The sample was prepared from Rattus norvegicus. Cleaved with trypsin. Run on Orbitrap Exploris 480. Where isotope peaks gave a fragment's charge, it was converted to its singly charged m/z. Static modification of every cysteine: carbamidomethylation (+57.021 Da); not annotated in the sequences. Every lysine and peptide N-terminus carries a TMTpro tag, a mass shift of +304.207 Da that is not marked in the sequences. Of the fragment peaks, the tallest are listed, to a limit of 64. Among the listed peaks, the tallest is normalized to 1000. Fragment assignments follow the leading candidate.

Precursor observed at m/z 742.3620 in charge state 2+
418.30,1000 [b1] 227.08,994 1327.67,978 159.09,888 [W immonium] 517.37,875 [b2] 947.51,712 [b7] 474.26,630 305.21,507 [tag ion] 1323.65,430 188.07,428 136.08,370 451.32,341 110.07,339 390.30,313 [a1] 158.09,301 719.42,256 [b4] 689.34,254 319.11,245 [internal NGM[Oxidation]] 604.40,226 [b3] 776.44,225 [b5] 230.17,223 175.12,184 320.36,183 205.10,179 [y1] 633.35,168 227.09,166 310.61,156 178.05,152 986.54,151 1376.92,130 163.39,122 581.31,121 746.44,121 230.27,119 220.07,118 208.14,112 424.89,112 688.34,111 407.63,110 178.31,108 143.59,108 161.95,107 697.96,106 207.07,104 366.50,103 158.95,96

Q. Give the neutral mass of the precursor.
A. Multiplying (m/z − 1.00728) by 2 gives a neutral mass of 1482.709 Da.

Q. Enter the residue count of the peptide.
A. 11 residues long.

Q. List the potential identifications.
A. IVSDGNGM[Oxidation]NAW (prob. 0.99)

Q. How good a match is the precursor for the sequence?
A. With a calculated m/z of 742.3622, the error comes to -0.2 ppm.

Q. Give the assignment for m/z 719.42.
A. The ion at m/z 719.42 is b4, corresponding to the first 4 residues (IVSD), charge 1+.